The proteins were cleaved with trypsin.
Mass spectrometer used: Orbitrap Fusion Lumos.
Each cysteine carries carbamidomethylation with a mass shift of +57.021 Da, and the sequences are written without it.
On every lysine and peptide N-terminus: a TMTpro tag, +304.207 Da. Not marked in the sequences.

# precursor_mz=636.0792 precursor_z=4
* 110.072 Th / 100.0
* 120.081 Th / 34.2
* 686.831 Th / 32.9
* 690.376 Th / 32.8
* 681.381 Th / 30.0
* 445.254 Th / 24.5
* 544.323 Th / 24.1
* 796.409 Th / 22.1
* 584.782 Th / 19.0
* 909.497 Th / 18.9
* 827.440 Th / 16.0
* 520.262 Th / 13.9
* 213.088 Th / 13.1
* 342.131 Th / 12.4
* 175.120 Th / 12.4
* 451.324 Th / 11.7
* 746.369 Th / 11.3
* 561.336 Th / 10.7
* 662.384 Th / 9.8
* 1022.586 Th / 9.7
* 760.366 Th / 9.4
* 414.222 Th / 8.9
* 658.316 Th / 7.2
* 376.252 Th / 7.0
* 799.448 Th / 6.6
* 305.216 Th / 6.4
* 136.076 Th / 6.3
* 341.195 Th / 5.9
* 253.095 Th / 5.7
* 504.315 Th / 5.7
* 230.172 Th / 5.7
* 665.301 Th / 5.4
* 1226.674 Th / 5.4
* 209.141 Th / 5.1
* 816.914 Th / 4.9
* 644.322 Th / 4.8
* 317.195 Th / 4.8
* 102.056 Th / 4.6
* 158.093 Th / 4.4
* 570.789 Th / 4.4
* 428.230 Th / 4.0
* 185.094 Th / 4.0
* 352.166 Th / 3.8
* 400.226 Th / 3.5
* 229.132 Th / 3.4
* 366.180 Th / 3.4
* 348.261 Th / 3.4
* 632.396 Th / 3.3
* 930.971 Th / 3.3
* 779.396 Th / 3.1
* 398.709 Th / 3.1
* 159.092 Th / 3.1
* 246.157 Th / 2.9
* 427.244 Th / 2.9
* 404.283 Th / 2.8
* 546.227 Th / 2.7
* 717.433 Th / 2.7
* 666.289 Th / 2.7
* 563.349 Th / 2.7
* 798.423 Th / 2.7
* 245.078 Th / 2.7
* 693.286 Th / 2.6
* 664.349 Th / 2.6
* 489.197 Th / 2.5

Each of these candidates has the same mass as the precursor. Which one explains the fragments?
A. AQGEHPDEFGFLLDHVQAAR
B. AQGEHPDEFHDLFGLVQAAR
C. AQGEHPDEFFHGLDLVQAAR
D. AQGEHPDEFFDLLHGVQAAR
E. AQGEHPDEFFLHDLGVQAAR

Choice A, AQGEHPDEFGFLLDHVQAAR. b and y ions matched: 25 for A, 15 for B, 15 for C, 15 for D and 15 for E.

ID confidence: near certain, 99%
Assigned peaks: 102.056 = imm E, 110.072 = imm H, 120.081 = imm F, 158.093 = y1-NH3, 175.120 = y1, 185.094 = PD-CO internal, 213.088 = PD internal, 229.132 = y2-NH3, 245.078 = DE internal, 246.157 = y2, 253.095 = DH internal, 305.216 = cleaved tag, 317.195 = y3, 341.195 = y6 2+, 342.131 = PDE internal, 348.261 = a1, 352.166 = FGF internal, 366.180 = LDH internal, 376.252 = b1, 398.709 = y7 2+, 414.222 = b5 2+, 427.244 = y4-H2O, 428.230 = y4-NH3, 445.254 = y4, 489.197 = PDEF internal, 504.315 = b2, 520.262 = b7 2+, 544.323 = y5, 546.227 = PDEFG internal, 561.336 = b3, 584.782 = b8 2+, 658.316 = b9 2+, 662.384 = a4, 664.349 = y6-NH3, 681.381 = y6, 686.831 = b10 2+, 690.376 = b4, 760.366 = b11 2+, 796.409 = y7, 799.448 = a5, 816.914 = b12 2+, 827.440 = b5, 909.497 = y8, 930.971 = b14 2+, 1022.586 = y9, 1226.674 = y11